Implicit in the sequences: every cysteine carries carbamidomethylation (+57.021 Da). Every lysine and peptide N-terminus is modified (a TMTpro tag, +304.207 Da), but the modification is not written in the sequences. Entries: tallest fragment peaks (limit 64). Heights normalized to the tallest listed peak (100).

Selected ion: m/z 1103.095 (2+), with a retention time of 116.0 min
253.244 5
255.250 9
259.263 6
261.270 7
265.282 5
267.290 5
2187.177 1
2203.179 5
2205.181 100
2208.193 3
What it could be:
1. LTVCPESVQPLSSQSLR	60%
2. something else	40%
Measured neutral mass: 2204.175 Da
Assignments: 2205.181 = parent

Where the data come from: Sample from Cricetulus griseus. Sample conditions: run type: fraction series; strain: CHO-K1 GS; material: cells; extract: tryptic peptides, high pH reversed-phase fraction; fraction: fraction 3. Digestion was done with trypsin. Acquisition was done on timsTOF Pro.